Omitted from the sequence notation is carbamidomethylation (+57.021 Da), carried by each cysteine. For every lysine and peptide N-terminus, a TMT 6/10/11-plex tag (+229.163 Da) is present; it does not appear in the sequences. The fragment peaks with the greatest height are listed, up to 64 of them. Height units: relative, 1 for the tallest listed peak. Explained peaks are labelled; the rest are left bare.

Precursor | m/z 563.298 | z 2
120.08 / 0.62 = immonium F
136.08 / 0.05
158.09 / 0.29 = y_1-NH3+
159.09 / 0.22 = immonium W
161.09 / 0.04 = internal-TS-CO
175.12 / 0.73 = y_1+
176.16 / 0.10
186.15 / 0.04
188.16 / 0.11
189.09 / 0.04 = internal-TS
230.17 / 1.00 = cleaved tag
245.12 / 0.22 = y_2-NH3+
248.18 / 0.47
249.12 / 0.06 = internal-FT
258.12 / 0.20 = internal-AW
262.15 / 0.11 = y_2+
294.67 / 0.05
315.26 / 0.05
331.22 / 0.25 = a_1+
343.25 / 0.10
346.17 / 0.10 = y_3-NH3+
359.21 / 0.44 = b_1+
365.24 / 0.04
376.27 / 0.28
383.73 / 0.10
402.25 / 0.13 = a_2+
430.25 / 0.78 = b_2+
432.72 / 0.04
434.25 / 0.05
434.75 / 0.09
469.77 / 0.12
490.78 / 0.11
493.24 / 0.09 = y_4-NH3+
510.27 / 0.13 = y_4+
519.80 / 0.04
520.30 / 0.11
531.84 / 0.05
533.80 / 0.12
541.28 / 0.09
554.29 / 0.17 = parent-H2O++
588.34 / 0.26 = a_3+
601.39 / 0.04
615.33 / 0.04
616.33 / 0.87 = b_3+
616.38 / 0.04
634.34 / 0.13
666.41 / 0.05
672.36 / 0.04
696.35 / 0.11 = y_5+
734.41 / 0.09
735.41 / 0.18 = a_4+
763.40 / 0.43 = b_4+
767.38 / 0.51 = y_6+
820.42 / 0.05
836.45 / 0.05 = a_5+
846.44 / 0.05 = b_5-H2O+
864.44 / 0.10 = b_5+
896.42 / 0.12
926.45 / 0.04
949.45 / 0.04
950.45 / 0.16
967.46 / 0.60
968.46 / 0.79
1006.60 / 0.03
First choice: EAWFTSR - 99%
Mods: only the fixed ones | Chemical formula: C49[13C]4H77N12[15N]O14 | Matched intensity: 65% | From protein: Keratin, type I cytoskeletal 19 (KRT19, P08727) | Location: 268-274 | Species: Homo sapiens | Measured neutral mass: 1124.581 Da | Specificity: one end was not made by the enzyme | Order taken from the database: none

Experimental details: Derived from Homo sapiens. Sample conditions: material: lung tissue; clinical group: never-smoker lung adenocarcinoma without EGFR or ALK alteration; extract: tryptic peptides, high-pH reversed-phase fraction, global proteome; fraction: 3. Digested with trypsin. Instrument: Q Exactive; fragmentation: HCD.